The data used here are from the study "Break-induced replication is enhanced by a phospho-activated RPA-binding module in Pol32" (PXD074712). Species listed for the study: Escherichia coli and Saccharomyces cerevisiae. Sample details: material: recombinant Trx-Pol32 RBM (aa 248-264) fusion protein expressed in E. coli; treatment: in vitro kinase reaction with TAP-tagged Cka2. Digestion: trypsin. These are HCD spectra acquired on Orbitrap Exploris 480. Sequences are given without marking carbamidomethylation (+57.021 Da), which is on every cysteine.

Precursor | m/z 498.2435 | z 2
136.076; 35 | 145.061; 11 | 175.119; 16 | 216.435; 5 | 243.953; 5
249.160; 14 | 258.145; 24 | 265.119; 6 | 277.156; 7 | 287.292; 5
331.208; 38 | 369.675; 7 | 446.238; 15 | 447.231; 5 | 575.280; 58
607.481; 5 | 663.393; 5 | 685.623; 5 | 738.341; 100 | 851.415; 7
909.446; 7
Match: SGLYEDGVR [0.99]
Modified residues: none | Theoretical neutral mass: 994.4720 Da | Mass error: +0.5 ppm | Matched intensity: 88% | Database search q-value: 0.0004 | Source protein: 4-hydroxy-3-methylbut-2-en-1-yl diphosphate synthase (flavodoxin) (ispG, P62622) | Organism: Escherichia coli | Observed mass: 994.472 Da
Explained peaks: {"y6": 738.34, "y5": 575.28, "y3": 331.21, "imm Y": 136.08, "b3": 258.15, "y1": 175.12, "y4": 446.24, "internal-LY-CO": 249.16, "b2": 145.06, "internal-LY": 277.16, "y7": 851.42, "y6++": 369.68}